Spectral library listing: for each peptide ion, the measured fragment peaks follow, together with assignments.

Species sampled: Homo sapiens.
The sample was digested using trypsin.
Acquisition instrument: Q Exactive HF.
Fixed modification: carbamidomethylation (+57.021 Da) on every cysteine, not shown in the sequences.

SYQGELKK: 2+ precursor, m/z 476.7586
- pic 101.072 / 14.0 "immonium Q"
- pic 102.055 / 1.6 "immonium E"
- pic 110.072 / 5.0
- pic 129.092 / 1.7
- pic 129.102 / 45.3 "y1-18"
- pic 130.086 / 8.2 "y1-17"
- pic 134.639 / 1.0
- pic 136.076 / 18.2 "immonium Y"
- pic 147.113 / 9.9 "y1"
- pic 152.082 / 1.0
- pic 158.092 / 1.6 "int(QG-28)"
- pic 171.113 / 6.2
- pic 173.128 / 1.2
- pic 175.119 / 11.3
- pic 178.086 / 6.8
- pic 181.097 / 1.3
- pic 186.087 / 1.6 "int(QG)"
- pic 187.071 / 1.1 "int(GE)"
- pic 201.124 / 1.8
- pic 209.561 / 1.6
- pic 213.087 / 1.0
- pic 223.108 / 100.0 "a2"
- pic 229.120 / 1.0
- pic 236.140 / 1.2
- pic 242.187 / 9.9 "int(LK)"
- pic 247.155 / 1.4
- pic 251.102 / 7.7 "b2"
- pic 257.198 / 1.6 "y2-18"
- pic 274.136 / 1.6
- pic 275.208 / 9.8 "y2"
- pic 292.129 / 1.2 "int(YQ)"
- pic 298.103 / 1.9
- pic 306.019 / 1.8
- pic 315.130 / 4.8 "int(QGE)"
- pic 342.707 / 4.4 "y6-18(2+)"
- pic 343.198 / 10.1 "y6-17(2+)"
- pic 383.198 / 1.5
- pic 388.291 / 7.4 "y3"
- pic 410.201 / 2.1
- pic 415.724 / 1.5
- pic 416.227 / 1.6
- pic 428.217 / 1.2
- pic 433.242 / 1.1 "y7(2+)"
- pic 441.222 / 1.2
- pic 442.191 / 1.7
- pic 442.267 / 1.3
- pic 444.259 / 1.1
- pic 458.237 / 1.8
- pic 459.221 / 5.9
- pic 517.331 / 1.5 "y4"
- pic 538.300 / 2.2
- pic 557.292 / 1.6
- pic 574.356 / 24.0 "y5"
- pic 628.339 / 1.1
- pic 632.335 / 7.5
- pic 661.325 / 2.0
- pic 684.410 / 6.9
- pic 685.393 / 21.8 "y6-17"
- pic 686.386 / 3.7
- pic 702.413 / 13.6 "y6"
- pic 772.368 / 1.8
Estimated confidence: 99%

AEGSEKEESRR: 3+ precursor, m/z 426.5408
- pic 102.055 / 23.0 "immonium E"
- pic 110.060 / 1.4
- pic 110.071 / 1.3
- pic 112.088 / 2.7 "immonium R-17"
- pic 125.056 / 1.1
- pic 129.103 / 15.5
- pic 155.082 / 15.7
- pic 172.820 / 1.1
- pic 173.092 / 48.6 "a2"
- pic 173.110 / 1.9
- pic 175.119 / 21.1 "y1"
- pic 175.135 / 1.4
- pic 178.966 / 2.1
- pic 189.086 / 1.1
- pic 194.961 / 1.5
- pic 201.087 / 15.9 "b2"
- pic 208.652 / 2.0
- pic 209.630 / 13.1 "y3(2+)"
- pic 218.724 / 1.0
- pic 234.398 / 1.1
- pic 240.134 / 2.8
- pic 252.759 / 1.2
- pic 256.093 / 1.4
- pic 270.690 / 1.1
- pic 274.151 / 2.3 "y4(2+)"
- pic 347.839 / 1.4
- pic 353.841 / 2.1
- pic 359.847 / 2.8 "y9(3+)"
- pic 364.690 / 1.4
- pic 390.856 / 1.4
- pic 391.191 / 1.8
- pic 394.205 / 1.6 "y6-17(2+)"
- pic 396.859 / 20.9
- pic 400.200 / 2.2
- pic 401.226 / 2.4 "y3-17"
- pic 402.720 / 15.8 "y6(2+)"
- pic 414.535 / 2.8
- pic 418.252 / 3.9 "y3"
- pic 458.238 / 2.3 "y7-18(2+)"
- pic 458.729 / 1.5 "y7-17(2+)"
- pic 467.242 / 6.8 "y7(2+)"
- pic 510.758 / 10.6 "y8(2+)"
- pic 521.750 / 5.3
- pic 530.262 / 11.3
- pic 530.758 / 14.2 "y9-17(2+)"
- pic 539.268 / 100.0 "y9(2+)"
- pic 547.297 / 2.1 "y4"
- pic 585.782 / 1.6
- pic 586.277 / 2.7
- pic 594.786 / 12.3 "y10-18(2+)"
- pic 603.791 / 27.6 "y10(2+)"
- pic 634.322 / 1.2
- pic 659.311 / 5.2 "y5-17"
- pic 787.405 / 1.6 "y6-17"
- pic 903.407 / 2.7
- pic 904.430 / 1.5
- pic 921.425 / 2.4
Estimated confidence: 99%

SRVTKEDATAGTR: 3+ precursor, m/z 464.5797
- pic 102.056 / 17.1 "immonium E"
- pic 112.087 / 3.1 "immonium R-17"
- pic 115.087 / 4.2
- pic 129.102 / 71.9
- pic 145.097 / 14.1 "int(AT-28)"
- pic 158.093 / 12.5 "y1-17"
- pic 159.077 / 13.0 "int(GT)"
- pic 173.092 / 11.2 "int(AT)"
- pic 175.119 / 32.8 "y1"
- pic 195.113 / 5.3
- pic 199.070 / 3.4
- pic 205.098 / 3.6
- pic 227.066 / 4.7 "int(ED-18)"
- pic 227.115 / 27.2 "b2-17"
- pic 230.151 / 5.9 "int(TK)"
- pic 240.137 / 3.5
- pic 244.140 / 26.4 "b2"
- pic 245.076 / 4.2 "int(ED)"
- pic 252.099 / 4.3
- pic 259.140 / 3.6 "y2-17"
- pic 276.166 / 4.6 "y2"
- pic 315.213 / 3.9 "a3"
- pic 316.160 / 10.1 "y3-17"
- pic 326.182 / 3.9 "b3-17"
- pic 333.188 / 62.7 "y3"
- pic 337.204 / 10.3
- pic 342.196 / 53.9 "b6-18(2+)"
- pic 343.210 / 10.6 "b3"
- pic 351.201 / 31.3 "b6(2+)"
- pic 364.206 / 3.6
- pic 372.723 / 5.0
- pic 387.198 / 5.3 "y4-17"
- pic 399.711 / 3.8 "b7-18(2+)"
- pic 400.229 / 19.5
- pic 404.226 / 100.0 "y4"
- pic 408.714 / 39.7 "b7(2+)"
- pic 416.261 / 17.0 "a4"
- pic 421.722 / 4.3
- pic 426.243 / 16.2 "b4-18"
- pic 427.239 / 3.9
- pic 430.238 / 24.0
- pic 436.728 / 5.4
- pic 443.274 / 4.4
- pic 444.259 / 49.3 "b4"
- pic 458.259 / 3.2 "int(VTKE)"
- pic 458.577 / 19.4 "precursor-18(3+)"
- pic 458.910 / 22.4 "precursor-18(3+)+i"
- pic 461.287 / 38.5
- pic 462.285 / 6.4
- pic 480.757 / 4.1
- pic 485.754 / 5.2 "b9-18(2+)"
- pic 487.259 / 4.0 "y5-18"
- pic 497.247 / 4.0
- pic 505.272 / 93.7 "y5"
- pic 558.301 / 9.9 "y6-18"
- pic 559.290 / 3.4
- pic 572.352 / 40.2 "b5"
- pic 576.311 / 61.9 "y6"
- pic 683.378 / 5.1 "b6-18"
- pic 691.337 / 46.4 "y7"
- pic 701.395 / 18.2 "b6"
- pic 816.420 / 14.7 "b7"
- pic 820.378 / 18.3 "y8"
- pic 1031.131 / 3.5
Estimated confidence: 99%

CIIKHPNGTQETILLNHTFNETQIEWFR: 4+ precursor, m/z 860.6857
- pic 110.072 / 33.2 "immonium H"
- pic 129.102 / 15.0
- pic 133.043 / 11.0 "a1"
- pic 155.117 / 3.9
- pic 159.093 / 3.8 "immonium W"
- pic 175.119 / 11.7 "y1"
- pic 212.102 / 6.0 "int(PN)"
- pic 215.139 / 4.4 "int(TI)"
- pic 229.099 / 4.9
- pic 230.114 / 3.9 "int(TQ)"
- pic 231.125 / 27.9
- pic 242.186 / 5.4 "int(IK)"
- pic 246.127 / 100.0 "a2"
- pic 252.111 / 3.7 "int(NH)"
- pic 274.122 / 35.3 "b2"
- pic 276.116 / 3.7
- pic 305.973 / 6.1
- pic 387.205 / 10.9 "b3"
- pic 506.247 / 4.3
- pic 508.264 / 19.3 "y3"
- pic 575.791 / 4.6
- pic 617.318 / 10.7
- pic 631.304 / 4.7 "b11-17(2+)"
- pic 634.349 / 51.1 "b5-18"
- pic 637.309 / 26.3 "y4"
- pic 639.814 / 6.3 "b11(2+)"
- pic 672.814 / 3.7
- pic 673.328 / 6.2
- pic 676.344 / 3.9
- pic 681.339 / 12.8 "b12-18(2+)"
- pic 681.827 / 11.8 "b12-17(2+)"
- pic 690.339 / 3.8 "b12(2+)"
- pic 738.851 / 3.9
- pic 750.390 / 17.7 "y5"
- pic 795.380 / 5.9 "y12-18(2+)"
- pic 803.423 / 3.7 "b14(2+)"
- pic 804.381 / 10.7 "y12(2+)"
- pic 852.409 / 5.7
- pic 862.404 / 4.6
- pic 878.450 / 12.8 "y6"
- pic 909.439 / 3.9 "y14-17(2+)"
- pic 917.493 / 3.7
- pic 918.453 / 4.3
- pic 969.484 / 4.1
- pic 974.487 / 10.0 "y15(2+)"
- pic 974.979 / 13.3
- pic 979.491 / 19.9 "y7"
- pic 1022.516 / 4.3 "y16-17(2+)"
- pic 1031.529 / 12.0
- pic 1081.544 / 12.5 "y17(2+)"
- pic 1090.541 / 4.3 "y8-18"
- pic 1108.524 / 4.1
- pic 1109.545 / 4.0
- pic 1146.074 / 4.8 "y18(2+)"
- pic 1201.587 / 4.6 "y19-17(2+)"
- pic 1210.582 / 4.5
- pic 1222.571 / 16.7 "y9"
- pic 1369.665 / 30.0 "y10"
- pic 1370.651 / 18.0
- pic 1386.646 / 4.9
- pic 1395.711 / 4.1
- pic 1470.711 / 18.8 "y11"
- pic 1471.685 / 13.2
- pic 1607.773 / 4.3 "y12"
Estimated confidence: 99%

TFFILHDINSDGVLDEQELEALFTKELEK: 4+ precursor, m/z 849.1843
- pic 101.072 / 8.1 "immonium Q"
- pic 102.056 / 3.4 "immonium E"
- pic 110.072 / 3.5 "immonium H"
- pic 120.081 / 28.2 "immonium F"
- pic 129.103 / 14.7 "y1-18"
- pic 130.086 / 4.6 "y1-17"
- pic 147.113 / 8.8 "y1"
- pic 201.123 / 4.8 "int(DI-28)"
- pic 221.129 / 100.0 "a2"
- pic 229.118 / 11.7 "int(DI)"
- pic 233.165 / 2.7 "int(FI-28)"
- pic 240.099 / 3.0 "int(EQ-18)"
- pic 243.134 / 3.4 "int(EL)"
- pic 245.077 / 3.8 "int(DE)"
- pic 249.123 / 31.0 "b2"
- pic 253.094 / 2.8 "int(HD)"
- pic 258.109 / 7.0 "int(EQ)"
- pic 258.144 / 3.1 "y2-18"
- pic 260.087 / 3.0 "int(SDG)"
- pic 261.161 / 3.0 "int(FI)"
- pic 276.155 / 3.2 "y2"
- pic 305.970 / 3.7
- pic 358.163 / 3.4 "int(LDE)"
- pic 366.179 / 6.9 "int(LHD)"
- pic 369.138 / 2.8
- pic 389.239 / 3.6 "y3"
- pic 396.192 / 4.7 "b3"
- pic 486.223 / 2.8 "int(LDEQ)"
- pic 502.178 / 3.6 "int(DEQE)"
- pic 518.282 / 3.8 "y4"
- pic 626.331 / 2.8
- pic 646.378 / 2.7 "y5"
- pic 663.318 / 3.8
- pic 739.281 / 2.8
- pic 739.418 / 3.6
- pic 747.426 / 11.5 "y6"
- pic 748.400 / 3.8
- pic 759.417 / 3.6 "b6"
- pic 780.909 / 2.9 "y13-17(2+)"
- pic 845.441 / 3.4 "y14-17(2+)"
- pic 853.947 / 3.5 "y14(2+)"
- pic 854.449 / 7.7
- pic 874.443 / 8.9 "b7"
- pic 894.506 / 16.7
- pic 911.464 / 15.8 "y15(2+)"
- pic 911.954 / 12.4
- pic 928.424 / 2.9
- pic 968.011 / 18.4 "y16(2+)"
- pic 968.495 / 17.4
- pic 987.529 / 3.7 "b8"
- pic 1007.571 / 11.1 "y8"
- pic 1039.011 / 4.3
- pic 1046.033 / 2.9 "y18(2+)"
- pic 1046.541 / 4.6 "y18(2+)+i"
- pic 1055.511 / 4.1
- pic 1078.610 / 14.1 "y9"
- pic 1079.599 / 7.7
- pic 1104.050 / 3.1
- pic 1112.519 / 3.4
- pic 1207.670 / 13.3 "y10"
- pic 1208.642 / 9.7
- pic 1320.739 / 8.4 "y11"
- pic 1360.632 / 10.8
- pic 1450.790 / 3.0
Estimated confidence: 99%

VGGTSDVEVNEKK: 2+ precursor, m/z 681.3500
- pic 128.696 / 8.1
- pic 129.102 / 81.0 "a2"
- pic 130.086 / 19.2 "y1-17"
- pic 131.082 / 16.7 "int(GT-28)"
- pic 147.113 / 40.5 "y1"
- pic 157.097 / 63.0 "b2"
- pic 159.076 / 34.8 "int(GT)"
- pic 170.092 / 13.0
- pic 170.401 / 9.3
- pic 185.102 / 8.7
- pic 188.104 / 12.0
- pic 191.739 / 8.4
- pic 198.088 / 8.9 "int(GGT-18)"
- pic 209.257 / 11.9
- pic 214.119 / 52.6 "b3"
- pic 216.098 / 34.9 "int(GGT)"
- pic 218.021 / 9.8
- pic 218.184 / 9.3
- pic 228.099 / 9.1
- pic 240.134 / 15.3 "int(EK-18)"
- pic 244.094 / 12.6 "int(NE)"
- pic 258.145 / 32.3 "int(EK)"
- pic 261.156 / 12.4
- pic 267.107 / 10.2
- pic 275.207 / 48.1 "y2"
- pic 297.156 / 14.7 "b4-18"
- pic 315.166 / 10.3 "b4"
- pic 323.914 / 8.3
- pic 457.277 / 13.6
- pic 499.218 / 13.6 "b6-18"
- pic 501.262 / 12.4 "y4-17"
- pic 517.224 / 11.7 "b6"
- pic 518.296 / 68.4 "y4"
- pic 524.271 / 18.7 "y9(2+)"
- pic 563.769 / 10.8
- pic 594.306 / 9.4 "y11-18(2+)"
- pic 603.309 / 9.7 "y11(2+)"
- pic 617.360 / 47.9 "y5"
- pic 622.811 / 34.3 "y12-18(2+)"
- pic 631.813 / 53.5 "y12(2+)"
- pic 672.335 / 11.2 "precursor-18(2+)"
- pic 746.404 / 77.6 "y6"
- pic 845.470 / 75.0 "y7"
- pic 960.497 / 72.5 "y8"
- pic 1047.526 / 100.0 "y9"
- pic 1205.613 / 12.6 "y11"
- pic 1262.609 / 47.0 "y12"
Estimated confidence: 99%